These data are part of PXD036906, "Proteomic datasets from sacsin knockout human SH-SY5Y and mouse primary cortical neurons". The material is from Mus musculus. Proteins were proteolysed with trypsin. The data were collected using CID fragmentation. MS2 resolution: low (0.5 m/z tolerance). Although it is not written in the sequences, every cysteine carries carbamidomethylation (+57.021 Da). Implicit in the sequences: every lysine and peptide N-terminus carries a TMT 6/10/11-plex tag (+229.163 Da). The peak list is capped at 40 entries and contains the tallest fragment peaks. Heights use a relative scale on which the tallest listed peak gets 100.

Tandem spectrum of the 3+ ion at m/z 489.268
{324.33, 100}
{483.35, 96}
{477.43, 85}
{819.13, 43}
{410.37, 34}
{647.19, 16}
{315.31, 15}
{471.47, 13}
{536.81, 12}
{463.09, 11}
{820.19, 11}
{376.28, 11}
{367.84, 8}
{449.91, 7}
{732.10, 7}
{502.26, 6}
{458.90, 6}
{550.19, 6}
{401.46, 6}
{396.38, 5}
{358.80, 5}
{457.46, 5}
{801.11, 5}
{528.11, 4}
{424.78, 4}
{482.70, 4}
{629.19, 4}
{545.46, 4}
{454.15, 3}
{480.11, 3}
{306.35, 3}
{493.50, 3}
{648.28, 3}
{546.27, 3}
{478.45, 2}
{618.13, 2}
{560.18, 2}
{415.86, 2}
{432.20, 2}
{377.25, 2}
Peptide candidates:
1. ATTDNSPSSK (99%)
PTMs: only the fixed ones
Explained intensity: 67%
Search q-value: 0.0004
Protein match: Neuromodulin (Gap43, P06837)
Explained peaks: y1 (376.28) | y2 (463.09) | y3 (550.19) | y4 (647.19) | y4++ (324.33) | y5++ (367.84) | y6++ (424.78) | b4 (618.13) | b5 (732.10) | b6 (819.13) | b6++ (410.37) | b8++ (502.26) | y4-H2O (629.19) | b9-H2O++ (536.81) | prec-H2O+++ (483.35) | y1 M+1 (377.25) | y4 M+1 (648.28) | b6 M+1 (820.19)